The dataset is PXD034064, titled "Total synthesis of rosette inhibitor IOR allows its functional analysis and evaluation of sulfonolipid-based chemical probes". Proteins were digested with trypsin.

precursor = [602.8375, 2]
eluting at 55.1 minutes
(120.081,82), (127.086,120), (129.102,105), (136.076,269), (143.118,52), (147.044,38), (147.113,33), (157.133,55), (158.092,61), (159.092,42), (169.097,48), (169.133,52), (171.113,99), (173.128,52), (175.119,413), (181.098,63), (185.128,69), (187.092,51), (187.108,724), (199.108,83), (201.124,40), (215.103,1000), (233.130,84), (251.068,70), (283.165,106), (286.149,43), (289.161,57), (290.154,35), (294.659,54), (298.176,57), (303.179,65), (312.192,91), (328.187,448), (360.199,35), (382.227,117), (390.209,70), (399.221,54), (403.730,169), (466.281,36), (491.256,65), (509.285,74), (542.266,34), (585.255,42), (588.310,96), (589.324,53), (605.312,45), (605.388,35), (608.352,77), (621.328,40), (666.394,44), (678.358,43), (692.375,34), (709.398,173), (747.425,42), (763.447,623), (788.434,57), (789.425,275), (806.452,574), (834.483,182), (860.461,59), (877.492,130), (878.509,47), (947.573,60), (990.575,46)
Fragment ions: y1 175.12, y3 509.29, y4 608.35, y5 709.40, y6 806.45, y6^2 403.73, y7 877.49, y8 990.58, b2 215.10, b3 328.19, b4 399.22, y1-NH3 158.09, y5-NH3 692.38, y6-H2O 788.43, y6-NH3 789.43, y7-NH3 860.46, a2 187.11, LA-CO internal 157.13, AP internal 169.10, PT-CO internal 171.11, TV-CO internal 173.13, PT-H2O internal 181.10, LA internal 185.13, PT internal 199.11, TV internal 201.12, PTV internal 298.18, imm. Y 136.08
Candidate peptides:
#1 DVLAPTVYK[+43.0058]R	fairly high
Explained intensity: 64%
Bond coverage: 7 of 9
Neutral mass: 1203.660 Da
Residues the ladder does not order: D1-V2, Y8-K9